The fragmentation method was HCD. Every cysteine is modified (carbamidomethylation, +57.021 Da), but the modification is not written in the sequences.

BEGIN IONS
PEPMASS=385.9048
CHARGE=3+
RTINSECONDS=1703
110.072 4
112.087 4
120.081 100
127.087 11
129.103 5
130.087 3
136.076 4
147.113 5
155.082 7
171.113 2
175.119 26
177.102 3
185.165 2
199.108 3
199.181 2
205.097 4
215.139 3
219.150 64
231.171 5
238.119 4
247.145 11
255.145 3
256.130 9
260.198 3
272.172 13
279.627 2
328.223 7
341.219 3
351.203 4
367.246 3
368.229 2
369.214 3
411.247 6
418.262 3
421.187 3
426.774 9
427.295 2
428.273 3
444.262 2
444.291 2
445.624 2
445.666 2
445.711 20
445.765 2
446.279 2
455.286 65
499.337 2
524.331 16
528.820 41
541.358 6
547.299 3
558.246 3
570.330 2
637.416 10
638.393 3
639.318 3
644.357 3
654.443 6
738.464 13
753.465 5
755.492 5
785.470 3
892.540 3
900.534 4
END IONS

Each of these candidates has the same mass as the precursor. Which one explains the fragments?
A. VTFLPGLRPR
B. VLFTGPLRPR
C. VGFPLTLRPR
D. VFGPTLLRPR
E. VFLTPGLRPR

The answer is VFGPTLLRPR, option D. Number of matched b and y ions: 5 for A, 5 for B, 7 for C, 10 for D and 7 for E.

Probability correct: 99%
Peak assignments: imm R-NH3 112.087, imm F 120.081, internal GP-CO 127.087, internal GP 155.082, internal PT-CO 171.113, y1 175.119, internal FG-CO 177.102, internal PT 199.108, internal FG 205.097, internal TL 215.139, a2 219.150, internal GPT-H2O 238.119, b2 247.145, y2-NH3 255.145, internal GPT 256.130, y2 272.172, internal TLL 328.223, internal LRP 367.246, internal GPTL 369.214, y3-NH3 411.247, y7-NH3²⁺ 418.262, y7²⁺ 426.774, y3 428.273, y8-H2O²⁺ 446.279, y8²⁺ 455.286, y4-NH3 524.331, y9²⁺ 528.820, y4 541.358, y5-NH3 637.416, y5 654.443, y6-NH3 738.464, y6 755.492, y8-NH3 892.540